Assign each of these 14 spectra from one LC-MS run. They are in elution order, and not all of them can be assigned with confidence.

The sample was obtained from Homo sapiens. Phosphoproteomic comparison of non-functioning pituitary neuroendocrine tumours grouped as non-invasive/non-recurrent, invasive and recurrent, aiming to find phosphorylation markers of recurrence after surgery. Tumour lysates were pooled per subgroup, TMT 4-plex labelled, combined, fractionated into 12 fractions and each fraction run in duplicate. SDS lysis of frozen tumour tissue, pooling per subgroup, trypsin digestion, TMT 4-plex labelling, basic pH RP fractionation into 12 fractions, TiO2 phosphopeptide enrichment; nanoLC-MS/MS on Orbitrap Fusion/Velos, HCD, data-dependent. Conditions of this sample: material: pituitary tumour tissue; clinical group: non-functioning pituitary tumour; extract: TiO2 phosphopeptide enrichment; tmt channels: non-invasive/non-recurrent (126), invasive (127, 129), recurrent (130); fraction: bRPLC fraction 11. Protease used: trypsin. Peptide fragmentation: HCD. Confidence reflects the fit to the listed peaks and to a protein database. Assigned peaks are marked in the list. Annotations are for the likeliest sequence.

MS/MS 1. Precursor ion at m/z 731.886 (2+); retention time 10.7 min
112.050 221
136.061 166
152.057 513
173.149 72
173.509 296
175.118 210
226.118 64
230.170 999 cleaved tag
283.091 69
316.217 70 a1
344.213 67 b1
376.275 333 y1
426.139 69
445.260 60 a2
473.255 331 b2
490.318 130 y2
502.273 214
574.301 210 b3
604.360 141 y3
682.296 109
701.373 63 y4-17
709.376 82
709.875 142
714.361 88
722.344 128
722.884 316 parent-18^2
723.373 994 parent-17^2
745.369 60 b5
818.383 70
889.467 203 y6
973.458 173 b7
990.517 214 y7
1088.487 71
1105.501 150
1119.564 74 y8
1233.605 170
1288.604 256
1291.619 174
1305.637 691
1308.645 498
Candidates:
1. (tmt)-NETGNNNNK(tmt)	99%
Formula: C53[13C]8H101N17[15N]2O22
Bond coverage: 7 of 8
Measured neutral mass: 1461.757 Da

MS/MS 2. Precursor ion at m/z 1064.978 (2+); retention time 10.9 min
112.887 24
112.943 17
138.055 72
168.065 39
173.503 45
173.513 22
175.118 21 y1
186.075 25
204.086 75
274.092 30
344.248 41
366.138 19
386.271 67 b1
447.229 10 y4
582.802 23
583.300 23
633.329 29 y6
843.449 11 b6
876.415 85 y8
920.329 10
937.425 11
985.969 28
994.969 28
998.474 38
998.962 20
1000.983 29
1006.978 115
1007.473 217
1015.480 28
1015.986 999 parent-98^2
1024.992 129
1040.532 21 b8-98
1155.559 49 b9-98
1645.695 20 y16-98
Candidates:
1. (tmt)-RPSGSEQS(ph)DNESVQSGR	85%
Formula: C77[13C]4H135N27[15N]O37P
Bond coverage: 6 of 16
Measured neutral mass: 2127.941 Da

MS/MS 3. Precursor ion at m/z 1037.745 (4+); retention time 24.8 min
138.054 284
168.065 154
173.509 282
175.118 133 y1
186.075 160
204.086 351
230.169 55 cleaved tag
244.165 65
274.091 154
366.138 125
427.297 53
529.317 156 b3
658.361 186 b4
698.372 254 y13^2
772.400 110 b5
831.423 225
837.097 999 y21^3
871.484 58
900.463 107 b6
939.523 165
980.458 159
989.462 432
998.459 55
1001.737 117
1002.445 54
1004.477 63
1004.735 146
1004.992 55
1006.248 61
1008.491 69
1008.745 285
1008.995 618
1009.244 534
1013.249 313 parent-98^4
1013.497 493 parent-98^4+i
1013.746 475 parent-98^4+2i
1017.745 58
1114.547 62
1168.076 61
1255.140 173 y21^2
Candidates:
1. (tmt)-EVAENQQNQS(ph)SDPEEEK(tmt)GSQPPPAAESQSSLRR	30%
2. (tmt)-EVAENQQNQSS(ph)DPEEEK(tmt)GSQPPPAAESQSSLRR	25%
Too few site-determining ions to place the modification firmly.
Measured neutral mass: 4146.951 Da

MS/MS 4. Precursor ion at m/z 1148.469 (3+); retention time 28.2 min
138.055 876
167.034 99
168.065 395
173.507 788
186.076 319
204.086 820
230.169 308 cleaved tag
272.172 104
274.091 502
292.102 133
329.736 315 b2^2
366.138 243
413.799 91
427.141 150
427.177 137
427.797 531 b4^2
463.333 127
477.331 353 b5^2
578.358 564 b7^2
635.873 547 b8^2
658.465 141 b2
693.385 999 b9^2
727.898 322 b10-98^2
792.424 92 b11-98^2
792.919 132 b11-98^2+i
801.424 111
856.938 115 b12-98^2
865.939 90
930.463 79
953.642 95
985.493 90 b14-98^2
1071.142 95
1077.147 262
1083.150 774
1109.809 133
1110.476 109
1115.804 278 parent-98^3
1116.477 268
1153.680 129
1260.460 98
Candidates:
1. (tmt)-AK(tmt)PVVSDDDS(ph)EEEQEEDRSGSGS(ph)EED	30%
2. (tmt)-AK(tmt)PVVSDDDS(ph)EEEQEEDRSGS(ph)GSEED	15%
3. (tmt)-AK(tmt)PVVSDDDS(ph)EEEQEEDRS(ph)GSGSEED	15%
4. (tmt)-AK(tmt)PVVSDDDSEEEQEEDRSGS(ph)GS(ph)EED	10%
Too few site-determining ions to place the modification firmly.
Measured neutral mass: 3442.385 Da

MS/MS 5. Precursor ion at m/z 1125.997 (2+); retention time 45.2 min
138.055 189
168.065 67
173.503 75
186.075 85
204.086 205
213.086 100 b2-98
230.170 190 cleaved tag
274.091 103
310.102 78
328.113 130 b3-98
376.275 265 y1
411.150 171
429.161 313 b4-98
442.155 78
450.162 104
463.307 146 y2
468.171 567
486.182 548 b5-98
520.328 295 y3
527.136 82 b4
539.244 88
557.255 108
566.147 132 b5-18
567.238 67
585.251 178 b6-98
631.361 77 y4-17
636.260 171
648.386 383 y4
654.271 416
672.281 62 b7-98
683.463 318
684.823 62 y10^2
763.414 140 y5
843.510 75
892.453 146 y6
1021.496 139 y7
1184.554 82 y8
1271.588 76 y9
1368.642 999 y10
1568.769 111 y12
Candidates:
1. (ac)-ST(ph)DTGVSLPSYEEDQGSK(tmt)	55%
2. (ac)-S(ph)TDTGVSLPSYEEDQGSK(tmt)	40%
3. (ac)-STDT(ph)GVSLPSYEEDQGSK(tmt)	5%
Too few site-determining ions to place the modification firmly.
Measured neutral mass: 2249.979 Da

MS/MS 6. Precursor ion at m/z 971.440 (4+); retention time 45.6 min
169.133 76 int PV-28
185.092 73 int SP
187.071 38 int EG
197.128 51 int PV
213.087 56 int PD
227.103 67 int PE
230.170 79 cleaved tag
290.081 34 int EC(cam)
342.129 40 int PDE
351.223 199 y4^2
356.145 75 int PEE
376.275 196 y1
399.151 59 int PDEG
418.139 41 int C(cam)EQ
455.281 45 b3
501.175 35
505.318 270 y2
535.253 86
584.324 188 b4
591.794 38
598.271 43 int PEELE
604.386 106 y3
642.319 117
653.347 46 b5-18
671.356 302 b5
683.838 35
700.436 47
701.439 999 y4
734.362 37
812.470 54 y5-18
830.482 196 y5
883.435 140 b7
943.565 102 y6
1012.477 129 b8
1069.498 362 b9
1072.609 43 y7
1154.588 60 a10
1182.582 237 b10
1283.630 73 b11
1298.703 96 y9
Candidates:
1. (tmt)-GPAESPDEGITT(ph)TEGEGEC(cam)EQTPEELEPVEK(tmt)	55%
2. (tmt)-GPAESPDEGITTTEGEGEC(cam)EQT(ph)PEELEPVEK(tmt)	20%
3. (tmt)-GPAESPDEGITTT(ph)EGEGEC(cam)EQTPEELEPVEK(tmt)	20%
Too few site-determining ions to place the modification firmly.
Measured neutral mass: 3881.731 Da

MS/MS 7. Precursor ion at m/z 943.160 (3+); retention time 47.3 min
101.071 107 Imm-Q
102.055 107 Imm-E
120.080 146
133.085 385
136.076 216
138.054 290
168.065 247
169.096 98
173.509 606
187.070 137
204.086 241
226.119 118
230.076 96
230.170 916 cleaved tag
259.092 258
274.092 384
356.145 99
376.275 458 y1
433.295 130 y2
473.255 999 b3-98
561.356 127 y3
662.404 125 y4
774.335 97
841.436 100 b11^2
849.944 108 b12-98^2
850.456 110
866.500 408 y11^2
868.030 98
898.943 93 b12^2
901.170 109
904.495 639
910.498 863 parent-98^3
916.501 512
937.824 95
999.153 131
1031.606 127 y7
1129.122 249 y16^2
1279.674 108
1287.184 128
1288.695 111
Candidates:
1. (tmt)-SSS(ph)PAELDLK(tmt)DDLQQTQGK(tmt)	70%
2. (tmt)-SS(ph)SPAELDLK(tmt)DDLQQTQGK(tmt)	10%
3. (tmt)-S(ph)SSPAELDLK(tmt)DDLQQTQGK(tmt)	5%
Too few site-determining ions to place the modification firmly.
Measured neutral mass: 2826.458 Da

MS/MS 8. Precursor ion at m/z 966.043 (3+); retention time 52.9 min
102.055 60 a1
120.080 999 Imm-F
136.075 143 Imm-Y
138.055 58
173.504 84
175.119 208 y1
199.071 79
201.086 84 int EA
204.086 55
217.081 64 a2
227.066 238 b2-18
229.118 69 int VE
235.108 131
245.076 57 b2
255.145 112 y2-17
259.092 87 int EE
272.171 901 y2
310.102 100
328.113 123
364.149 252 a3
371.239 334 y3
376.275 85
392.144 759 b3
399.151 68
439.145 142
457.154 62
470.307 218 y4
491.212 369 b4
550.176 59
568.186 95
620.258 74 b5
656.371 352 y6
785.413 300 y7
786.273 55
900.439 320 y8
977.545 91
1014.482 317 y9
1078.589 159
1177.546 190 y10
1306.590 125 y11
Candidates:
1. (ac)-SDFVESEAEES(ph)EEEYNDEGEVVPR	65%
2. (ac)-SDFVES(ph)EAEESEEEYNDEGEVVPR	35%
Too few site-determining ions to place the modification firmly.
Measured neutral mass: 2895.107 Da

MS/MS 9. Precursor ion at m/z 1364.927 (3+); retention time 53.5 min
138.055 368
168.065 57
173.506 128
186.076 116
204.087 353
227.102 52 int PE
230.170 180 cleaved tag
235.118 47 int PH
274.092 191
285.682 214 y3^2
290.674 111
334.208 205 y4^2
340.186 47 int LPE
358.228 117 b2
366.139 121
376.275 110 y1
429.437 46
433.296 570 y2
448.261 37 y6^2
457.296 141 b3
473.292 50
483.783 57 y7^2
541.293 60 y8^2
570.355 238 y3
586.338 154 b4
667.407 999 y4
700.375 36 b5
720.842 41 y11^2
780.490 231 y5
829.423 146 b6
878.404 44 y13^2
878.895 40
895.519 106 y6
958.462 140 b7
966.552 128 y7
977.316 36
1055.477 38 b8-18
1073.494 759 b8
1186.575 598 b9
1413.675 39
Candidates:
1. (tmt)-GAVENEEDLPELS(ph)DSGDEAAWEDEDDADLPHGK(tmt)	50%
2. (tmt)-GAVENEEDLPELSDS(ph)GDEAAWEDEDDADLPHGK(tmt)	50%
Too few site-determining ions to place the modification firmly.
Measured neutral mass: 4091.759 Da

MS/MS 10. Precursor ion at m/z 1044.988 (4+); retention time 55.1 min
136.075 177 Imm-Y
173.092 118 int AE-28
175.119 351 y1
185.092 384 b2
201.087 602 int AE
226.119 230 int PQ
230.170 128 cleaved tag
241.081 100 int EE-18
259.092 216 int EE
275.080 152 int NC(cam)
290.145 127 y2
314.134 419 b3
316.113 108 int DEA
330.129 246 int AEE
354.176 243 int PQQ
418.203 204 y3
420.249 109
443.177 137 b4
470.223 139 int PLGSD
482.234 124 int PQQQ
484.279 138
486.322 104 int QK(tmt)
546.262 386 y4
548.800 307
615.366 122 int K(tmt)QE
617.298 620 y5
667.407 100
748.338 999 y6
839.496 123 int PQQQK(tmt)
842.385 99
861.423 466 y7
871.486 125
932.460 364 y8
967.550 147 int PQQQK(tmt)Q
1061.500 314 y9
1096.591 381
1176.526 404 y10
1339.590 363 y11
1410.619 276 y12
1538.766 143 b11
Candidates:
1. (ac)-AAEEPQQQK(tmt)QEPLGSDSEGVNC(cam)LAYDEAIMAQQDR	99%
Formula: C170[13C]4H275N48[15N]O66S2
Bond coverage: 16 of 34
Measured neutral mass: 4175.923 Da

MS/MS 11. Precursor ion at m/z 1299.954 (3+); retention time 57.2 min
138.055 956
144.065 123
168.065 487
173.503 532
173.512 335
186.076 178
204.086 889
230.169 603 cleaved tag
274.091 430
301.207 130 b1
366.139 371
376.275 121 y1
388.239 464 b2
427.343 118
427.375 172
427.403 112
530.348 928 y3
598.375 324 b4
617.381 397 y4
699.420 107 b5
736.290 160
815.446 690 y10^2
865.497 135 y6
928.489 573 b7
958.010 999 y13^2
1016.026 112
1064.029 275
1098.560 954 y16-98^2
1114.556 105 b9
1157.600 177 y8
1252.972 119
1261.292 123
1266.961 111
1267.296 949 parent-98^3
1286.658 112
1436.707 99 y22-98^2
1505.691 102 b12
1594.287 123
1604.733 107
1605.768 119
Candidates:
1. (tmt)-ASPITNDGEDEFVPS(ph)DGLDK(tmt)DEYTFSPGK(tmt)	99%
Formula: C160[13C]12H261N35[15N]3O62P
Bond coverage: 14 of 28
Measured neutral mass: 3896.840 Da

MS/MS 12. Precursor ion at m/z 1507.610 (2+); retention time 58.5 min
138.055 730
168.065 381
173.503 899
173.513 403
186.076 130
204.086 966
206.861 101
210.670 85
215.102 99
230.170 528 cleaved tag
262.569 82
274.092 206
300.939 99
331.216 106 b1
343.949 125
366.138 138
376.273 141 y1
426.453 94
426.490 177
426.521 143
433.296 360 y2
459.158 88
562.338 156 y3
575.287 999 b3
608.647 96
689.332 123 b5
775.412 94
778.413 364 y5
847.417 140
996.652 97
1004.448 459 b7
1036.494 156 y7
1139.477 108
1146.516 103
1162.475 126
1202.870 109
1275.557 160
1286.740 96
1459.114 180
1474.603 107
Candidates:
1. (tmt)-TEDGGWEWS(ph)DDEFDEESEEGK(tmt)	90%
Formula: C120[13C]8H179N26[15N]2O54P
Bond coverage: 9 of 20
Measured neutral mass: 3013.205 Da

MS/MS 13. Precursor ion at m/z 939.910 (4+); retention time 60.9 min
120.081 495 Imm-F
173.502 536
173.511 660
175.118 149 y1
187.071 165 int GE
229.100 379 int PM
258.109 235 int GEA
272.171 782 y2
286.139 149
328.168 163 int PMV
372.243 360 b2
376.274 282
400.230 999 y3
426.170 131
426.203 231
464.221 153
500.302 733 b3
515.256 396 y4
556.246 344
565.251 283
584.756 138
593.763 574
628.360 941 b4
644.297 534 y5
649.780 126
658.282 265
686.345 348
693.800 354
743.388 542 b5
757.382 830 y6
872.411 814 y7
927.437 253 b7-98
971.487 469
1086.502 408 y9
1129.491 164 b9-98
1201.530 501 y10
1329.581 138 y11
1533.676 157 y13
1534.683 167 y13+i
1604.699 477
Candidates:
1. (tmt)-AAQQDS(ph)DSDGEALGGNPMVAGFQDDVDLEDQPR	90%
2. (tmt)-AAQQDSDS(ph)DGEALGGNPMVAGFQDDVDLEDQPR	5%
Too few site-determining ions to place the modification firmly.
Formula: C148[13C]4H236N42[15N]O64PS
Bond coverage: 15 of 32
Measured neutral mass: 3755.611 Da

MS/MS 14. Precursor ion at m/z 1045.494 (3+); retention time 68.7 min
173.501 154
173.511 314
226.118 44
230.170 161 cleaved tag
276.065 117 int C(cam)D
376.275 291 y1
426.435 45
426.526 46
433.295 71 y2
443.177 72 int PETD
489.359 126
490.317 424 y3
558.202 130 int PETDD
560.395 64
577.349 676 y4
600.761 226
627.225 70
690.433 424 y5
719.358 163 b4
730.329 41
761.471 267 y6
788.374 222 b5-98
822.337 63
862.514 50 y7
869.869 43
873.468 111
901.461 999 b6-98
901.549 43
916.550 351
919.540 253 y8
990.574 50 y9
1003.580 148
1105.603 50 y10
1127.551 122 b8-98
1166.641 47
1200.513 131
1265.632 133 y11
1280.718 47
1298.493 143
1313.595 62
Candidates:
1. (tmt)-LC(cam)TDS(ph)LPETDDSLLC(cam)DAGTAISGGK(tmt)	98%
Formula: C121[13C]8H215N30[15N]2O51PS2
Bond coverage: 12 of 24
Measured neutral mass: 3133.460 Da